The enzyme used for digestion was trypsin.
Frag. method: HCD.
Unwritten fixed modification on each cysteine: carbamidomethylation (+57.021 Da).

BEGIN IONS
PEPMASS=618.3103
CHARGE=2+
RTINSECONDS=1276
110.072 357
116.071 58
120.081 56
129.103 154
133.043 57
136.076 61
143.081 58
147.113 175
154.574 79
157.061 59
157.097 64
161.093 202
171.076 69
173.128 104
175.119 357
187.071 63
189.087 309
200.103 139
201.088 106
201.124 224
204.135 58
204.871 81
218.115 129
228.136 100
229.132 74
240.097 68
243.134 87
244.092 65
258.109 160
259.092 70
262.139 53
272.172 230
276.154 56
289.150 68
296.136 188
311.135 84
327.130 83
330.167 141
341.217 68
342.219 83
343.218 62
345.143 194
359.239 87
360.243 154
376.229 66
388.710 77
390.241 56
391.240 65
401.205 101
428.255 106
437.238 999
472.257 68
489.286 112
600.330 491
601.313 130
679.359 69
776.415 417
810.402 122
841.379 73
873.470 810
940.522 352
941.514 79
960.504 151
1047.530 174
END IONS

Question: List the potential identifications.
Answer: TSSSPPSSSASLK [99%]

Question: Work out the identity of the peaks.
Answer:
y1+	147.113
y7+	679.359
y8+	776.415
y8++	388.710
y9+	873.470
y9++	437.238
y10+	960.504
y11+	1047.530
b2+	189.087
y1-H2O+	129.103
b2-H2O+	171.076
b3-H2O+	258.109
b4-H2O+	345.143
a2+	161.093

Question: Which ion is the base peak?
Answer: Identity of m/z 437.238: y9++ - the last 9 residues (PPSSSASLK), charge 2+.

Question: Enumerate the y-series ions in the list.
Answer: y1, y7, y8, y9, y10 and y11.

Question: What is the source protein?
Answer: Muscular LMNA-interacting protein (MLIP, Q5VWP3), residues 345 to 357.

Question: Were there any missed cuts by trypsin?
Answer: Zero.